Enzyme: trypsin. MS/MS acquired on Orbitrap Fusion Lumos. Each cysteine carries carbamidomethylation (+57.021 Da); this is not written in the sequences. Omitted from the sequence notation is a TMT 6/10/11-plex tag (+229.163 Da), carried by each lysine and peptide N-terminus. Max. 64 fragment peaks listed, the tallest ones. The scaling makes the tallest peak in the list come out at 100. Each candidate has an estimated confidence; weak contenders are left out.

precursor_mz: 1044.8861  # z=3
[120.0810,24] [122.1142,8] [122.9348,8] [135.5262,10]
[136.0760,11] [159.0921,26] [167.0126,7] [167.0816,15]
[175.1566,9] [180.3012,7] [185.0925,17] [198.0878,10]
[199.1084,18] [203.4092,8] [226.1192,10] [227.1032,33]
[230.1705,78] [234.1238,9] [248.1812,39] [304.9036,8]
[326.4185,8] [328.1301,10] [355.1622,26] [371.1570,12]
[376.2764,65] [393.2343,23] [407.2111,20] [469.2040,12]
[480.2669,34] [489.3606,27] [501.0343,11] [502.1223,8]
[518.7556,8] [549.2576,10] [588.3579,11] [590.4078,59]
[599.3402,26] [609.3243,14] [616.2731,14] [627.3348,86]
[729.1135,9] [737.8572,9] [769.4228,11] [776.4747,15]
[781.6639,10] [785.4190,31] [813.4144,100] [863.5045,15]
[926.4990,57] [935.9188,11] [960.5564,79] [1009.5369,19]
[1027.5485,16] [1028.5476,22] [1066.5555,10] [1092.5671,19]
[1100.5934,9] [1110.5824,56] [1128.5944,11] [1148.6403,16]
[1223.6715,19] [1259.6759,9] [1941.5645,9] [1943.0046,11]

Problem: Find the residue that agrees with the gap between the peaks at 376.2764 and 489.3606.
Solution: Measured gap 113.0842 versus residue mass 113.0841: a match to leucine or isoleucine (L/I).

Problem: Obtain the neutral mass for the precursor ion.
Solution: M = (m/z − 1.00728) × 3 = 3131.636 Da.

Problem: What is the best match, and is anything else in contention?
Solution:
* YSFWLTTIPEQNFQSTPSADTLK, probability 0.99

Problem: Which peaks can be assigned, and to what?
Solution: 376.2764 -> y1, 489.3606 -> y2, 590.4078 -> y3, 776.4747 -> y5, 863.5045 -> y6, 960.5564 -> y7, 1148.6403 -> y9, 393.2343 -> b1, 480.2669 -> b2, 627.3348 -> b3, 813.4144 -> b4, 926.4990 -> b5, 1027.5485 -> b6, 1128.5944 -> b7, 1259.6759 -> y10-NH3, 609.3243 -> b3-H2O, 1009.5369 -> b6-H2O, 1110.5824 -> b7-H2O, 1223.6715 -> b8-H2O, 599.3402 -> a3, 785.4190 -> a4, 1100.5934 -> a7, 167.0816 -> int PS-H2O, 185.0925 -> int PS, 199.1084 -> int TP, 227.1032 -> int PE, 355.1622 -> int PEQ, 371.1570 -> int PSAD, 469.2040 -> int PEQN, 616.2731 -> int PEQNF, 120.0810 -> imm(F), 136.0760 -> imm(Y), 159.0921 -> imm(W), 230.1705 -> whole tag

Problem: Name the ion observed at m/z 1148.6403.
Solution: Peak m/z 1148.6403 -> y9: the last 9 residues (STPSADTLK), charge 1+.

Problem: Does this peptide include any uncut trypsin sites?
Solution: Zero.

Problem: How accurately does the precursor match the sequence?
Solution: The deviation from the calculated m/z of 1044.8813 is +4.6 ppm.

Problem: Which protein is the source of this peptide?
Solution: Collagen alpha-2(IV) chain (Col4a2, P08122), residues 1667 to 1689.